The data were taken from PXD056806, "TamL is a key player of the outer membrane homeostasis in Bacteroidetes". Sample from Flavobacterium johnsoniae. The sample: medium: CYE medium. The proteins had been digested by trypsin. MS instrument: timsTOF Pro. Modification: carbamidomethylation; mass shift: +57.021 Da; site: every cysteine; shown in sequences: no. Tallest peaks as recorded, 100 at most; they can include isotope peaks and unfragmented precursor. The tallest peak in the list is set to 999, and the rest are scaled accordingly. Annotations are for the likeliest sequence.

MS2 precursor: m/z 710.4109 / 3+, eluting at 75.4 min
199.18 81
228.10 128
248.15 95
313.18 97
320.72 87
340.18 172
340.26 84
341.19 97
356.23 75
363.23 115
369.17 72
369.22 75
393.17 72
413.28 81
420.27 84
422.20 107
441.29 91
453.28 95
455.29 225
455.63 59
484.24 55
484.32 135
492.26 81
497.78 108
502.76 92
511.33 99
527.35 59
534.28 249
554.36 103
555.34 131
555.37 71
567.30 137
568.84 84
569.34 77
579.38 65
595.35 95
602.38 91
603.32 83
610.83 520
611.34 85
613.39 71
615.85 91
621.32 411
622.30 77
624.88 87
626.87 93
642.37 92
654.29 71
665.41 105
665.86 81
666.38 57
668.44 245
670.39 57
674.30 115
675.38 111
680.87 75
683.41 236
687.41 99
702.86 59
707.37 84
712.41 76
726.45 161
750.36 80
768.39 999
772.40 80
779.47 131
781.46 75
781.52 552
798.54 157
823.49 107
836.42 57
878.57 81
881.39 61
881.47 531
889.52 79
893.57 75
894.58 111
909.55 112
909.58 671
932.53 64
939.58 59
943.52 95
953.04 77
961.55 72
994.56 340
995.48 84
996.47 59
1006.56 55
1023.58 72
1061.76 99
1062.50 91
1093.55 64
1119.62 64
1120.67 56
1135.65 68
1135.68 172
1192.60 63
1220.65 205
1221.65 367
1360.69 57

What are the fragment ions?
199.18 a2+, 455.29 b8++, 484.32 b4+, 497.78 y9++, 534.28 y5+, 579.38 b5-H2O+, 603.32 y6-H2O+, 610.83 y11++, 621.32 y6+, 624.88 b11++, 665.86 y12-H2O++, 668.44 b6+, 768.39 y7+, 781.52 b7+, 881.47 y8+, 909.58 b8+, 932.53 b17-H2O++, 943.52 y17-NH3++, 994.56 y9+, 1135.68 b10+, 1220.65 y11+

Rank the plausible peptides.
1. IIEKLAIQPELLFSTQGTK (confidence 99%)

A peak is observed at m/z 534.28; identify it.
The signal at m/z 534.28 is annotated y5+: the last 5 residues (TQGTK), charge 1+.